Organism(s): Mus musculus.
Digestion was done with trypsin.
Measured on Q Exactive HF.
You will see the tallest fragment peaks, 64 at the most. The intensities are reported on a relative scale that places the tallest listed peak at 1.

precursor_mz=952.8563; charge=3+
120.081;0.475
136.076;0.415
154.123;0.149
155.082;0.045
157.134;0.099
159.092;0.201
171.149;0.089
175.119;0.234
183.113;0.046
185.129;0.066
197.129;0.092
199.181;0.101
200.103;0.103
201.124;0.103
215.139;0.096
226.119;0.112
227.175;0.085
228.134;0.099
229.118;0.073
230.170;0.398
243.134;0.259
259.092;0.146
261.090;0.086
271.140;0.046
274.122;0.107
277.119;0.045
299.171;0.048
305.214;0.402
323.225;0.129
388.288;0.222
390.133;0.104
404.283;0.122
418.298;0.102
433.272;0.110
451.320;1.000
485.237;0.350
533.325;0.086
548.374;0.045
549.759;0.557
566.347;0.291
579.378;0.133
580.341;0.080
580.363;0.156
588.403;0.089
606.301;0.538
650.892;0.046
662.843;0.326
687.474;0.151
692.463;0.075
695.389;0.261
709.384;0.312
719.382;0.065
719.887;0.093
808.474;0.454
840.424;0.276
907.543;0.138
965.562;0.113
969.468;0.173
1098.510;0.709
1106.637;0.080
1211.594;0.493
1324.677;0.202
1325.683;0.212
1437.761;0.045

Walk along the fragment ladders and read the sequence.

At charge 3+, a precursor m/z of 952.8563 gives a neutral mass of 2855.547 Da.

y series, reading in from the C-terminus, initial value water plus a proton (19.018):
y1 451.320: +432.302 = K(+304.21)
y2 566.347: +115.027 = D
y3 695.389: +129.042 = E
y4 808.474: +113.085 = L/I
y5 907.543: +99.069 = V
y7 1106.637: +199.094 = possibly A + Q (order not shown)
Gap between the last y ion and the whole peptide (MH+): 1749.92 = an unassigned stretch

b fragments, read from the N-terminus, starting with one proton (1.007):
b1 433.272: +432.265 = Q with the terminal +304.21
b2 580.341: +147.069 = F
b3 709.384: +129.043 = E
b4 840.424: +131.040 = M
b5 969.468: +129.044 = E
b6 1098.510: +129.042 = E
b7 1211.594: +113.084 = L/I
b8 1324.677: +113.083 = L/I
b9 1437.761: +113.084 = L/I

Given the precursor mass, the b ion at 1437.761 and the y ion at 1106.637 break bonds that are 313.16 apart: an unassigned stretch

Reading, N- to C-terminus: [TMTpro]-QFEMEELLL(313.16 Da)(199.094 Da)VLEDK[TMTpro] (unresolved stretches are given as masses). Mass does not tell L from I, so L stands for either.

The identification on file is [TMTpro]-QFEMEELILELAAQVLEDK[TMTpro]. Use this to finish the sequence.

The gap of 313.16 is ELA, calculated 313.164.
The gap of 199.094 is AQ, calculated 199.096.
The whole peptide comes to 2855.549 Da, against 2855.547 measured.

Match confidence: 99%
Explained peaks: imm. F at 120.081, internal LA-28 at 157.134, internal LA at 185.129, internal LI-28 at 199.181, internal AQ at 200.103, internal EL-28 at 215.139, internal LI at 227.175, internal QV at 228.134, internal EL at 243.134, internal EE at 259.092, internal EM at 261.090, internal AAQ at 271.140, internal FE at 277.119, internal AQV at 299.171, intact tag at 305.214, internal EME at 390.133, b(1) at 433.272, y(1) at 451.320, y(2) at 566.347, b(2) at 580.341, y(3) at 695.389, b(3) at 709.384, y(4) at 808.474, b(4) at 840.424, y(5) at 907.543, b(5) at 969.468, b(6) at 1098.510, y(7) at 1106.637, b(7) at 1211.594, b(8) at 1324.677, b(8) M+1 at 1325.683, b(9) at 1437.761